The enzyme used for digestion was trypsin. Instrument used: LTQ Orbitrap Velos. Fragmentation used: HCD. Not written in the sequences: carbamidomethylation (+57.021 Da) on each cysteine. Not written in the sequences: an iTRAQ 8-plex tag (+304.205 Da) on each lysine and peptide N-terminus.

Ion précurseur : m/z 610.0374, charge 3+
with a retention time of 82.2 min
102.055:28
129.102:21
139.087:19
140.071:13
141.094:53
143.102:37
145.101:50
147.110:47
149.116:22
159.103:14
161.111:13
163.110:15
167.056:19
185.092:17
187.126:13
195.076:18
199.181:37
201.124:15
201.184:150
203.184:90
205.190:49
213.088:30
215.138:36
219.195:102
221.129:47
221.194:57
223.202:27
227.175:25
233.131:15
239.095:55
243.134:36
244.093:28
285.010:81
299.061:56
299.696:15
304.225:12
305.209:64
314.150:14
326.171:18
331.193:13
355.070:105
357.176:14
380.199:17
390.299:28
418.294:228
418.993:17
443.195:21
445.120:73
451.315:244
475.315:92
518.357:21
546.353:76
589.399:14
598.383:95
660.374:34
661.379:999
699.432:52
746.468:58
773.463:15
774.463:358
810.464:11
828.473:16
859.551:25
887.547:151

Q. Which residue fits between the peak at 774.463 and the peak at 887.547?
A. Peak-to-peak difference 113.084; matches leucine or isoleucine (L/I), residue mass 113.084.

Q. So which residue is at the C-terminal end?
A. Lysine, K.

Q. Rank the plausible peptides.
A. LGADILLETFK
P(correct): 0.99

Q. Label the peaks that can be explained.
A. 102.055 -> E immonium, 199.181 -> internal IL-28, 215.138 -> internal LE-28, 227.175 -> internal IL, 243.134 -> internal LE, 244.093 -> internal GAD, 299.696 -> y2^2, 305.209 -> whole tag, 357.176 -> internal GADI, 390.299 -> a1, 418.294 -> b1, 451.315 -> y1, 475.315 -> b2, 518.357 -> a3, 546.353 -> b3, 598.383 -> y2, 661.379 -> b4, 699.432 -> y3, 746.468 -> a5, 774.463 -> b5, 810.464 -> y4-18, 828.473 -> y4, 859.551 -> a6, 887.547 -> b6